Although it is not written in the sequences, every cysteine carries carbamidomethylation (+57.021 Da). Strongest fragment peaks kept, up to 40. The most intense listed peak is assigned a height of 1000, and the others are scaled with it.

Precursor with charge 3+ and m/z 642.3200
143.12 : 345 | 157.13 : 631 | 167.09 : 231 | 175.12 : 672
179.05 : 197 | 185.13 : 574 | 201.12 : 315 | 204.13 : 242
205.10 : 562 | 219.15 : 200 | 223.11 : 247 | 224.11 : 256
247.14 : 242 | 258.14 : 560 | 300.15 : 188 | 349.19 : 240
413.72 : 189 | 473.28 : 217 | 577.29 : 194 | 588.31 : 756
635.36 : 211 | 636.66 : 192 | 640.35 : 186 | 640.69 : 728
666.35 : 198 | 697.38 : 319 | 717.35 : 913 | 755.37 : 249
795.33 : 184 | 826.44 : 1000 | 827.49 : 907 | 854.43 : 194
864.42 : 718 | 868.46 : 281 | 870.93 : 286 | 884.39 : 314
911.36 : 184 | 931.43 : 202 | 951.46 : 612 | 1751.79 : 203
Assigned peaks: 157.13 [a2], 175.12 [y1], 185.13 [b2], 219.15 [b4-NH3^2+], 413.72 [b7^2+], 473.28 [y4], 588.31 [y5], 717.35 [y6], 826.44 [b7], 864.42 [y7], 951.46 [y8]
Proposed peptide: AIIRENEFSFEDNAIR picked at isotope +1
Match probability: 90%
Modified residues: none
Elemental formula: C84H130N24O28
Calculated mass: 1922.9486 Da
Matched intensity: 43%
From protein: Chromodomain-helicase-DNA-binding protein 4 (CHD4, Q14839)
Position in protein: 814-829
Taxon: Homo sapiens

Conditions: In terms of species, the sample is from Homo sapiens. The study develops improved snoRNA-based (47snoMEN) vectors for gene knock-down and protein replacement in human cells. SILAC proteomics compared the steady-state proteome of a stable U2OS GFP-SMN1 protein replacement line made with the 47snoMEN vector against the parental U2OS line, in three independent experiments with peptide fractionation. Conditions of this sample: strain: U2OS; material: whole cell lysate; method: SILAC (light vs heavy arginine), Q Exactive Top10 DDA. Digest: trypsin. The fragmentation method was HCD.